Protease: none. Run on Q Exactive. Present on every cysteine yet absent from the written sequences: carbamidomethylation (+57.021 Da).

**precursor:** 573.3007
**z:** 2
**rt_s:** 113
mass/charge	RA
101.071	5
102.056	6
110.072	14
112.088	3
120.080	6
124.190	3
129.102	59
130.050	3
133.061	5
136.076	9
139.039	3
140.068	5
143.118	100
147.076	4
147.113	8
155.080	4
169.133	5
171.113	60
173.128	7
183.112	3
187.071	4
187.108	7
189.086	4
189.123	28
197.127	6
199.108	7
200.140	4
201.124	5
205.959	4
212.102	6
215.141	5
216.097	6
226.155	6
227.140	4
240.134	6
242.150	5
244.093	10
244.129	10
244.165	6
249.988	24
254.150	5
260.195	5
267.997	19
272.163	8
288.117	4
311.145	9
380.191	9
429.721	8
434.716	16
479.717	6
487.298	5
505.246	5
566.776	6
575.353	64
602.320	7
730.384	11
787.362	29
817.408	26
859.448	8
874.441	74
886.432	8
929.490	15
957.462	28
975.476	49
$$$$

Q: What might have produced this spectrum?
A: GLTGSQDRAAVA (prob. 99%)

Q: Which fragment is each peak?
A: 189.123 (y2) | 487.298 (y5) | 602.320 (y6) | 730.384 (y7) | 817.408 (y8) | 874.441 (y9) | 975.476 (y10) | 171.113 (b2) | 272.163 (b3) | 886.432 (b9) | 957.462 (b10) | 242.150 (y3-H2O) | 254.150 (b3-H2O) | 434.716 (b9-H2O^2+) | 143.118 (a2) | 244.165 (a3) | 197.127 (int. LT-H2O) | 215.141 (int. LT) | 216.097 (int. SQ) | 244.093 (int. QD) | 101.071 (Imm-Q) | 112.088 (Imm-R-NH3)

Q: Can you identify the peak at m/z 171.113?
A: mz=171.113; ion=b2; description=the first 2 residues (GL), charge 1+

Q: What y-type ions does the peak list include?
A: y2, y5, y6, y7, y8, y9 and y10.

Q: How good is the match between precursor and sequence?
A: Theoretical m/z = 573.2991, thus error = +2.8 ppm.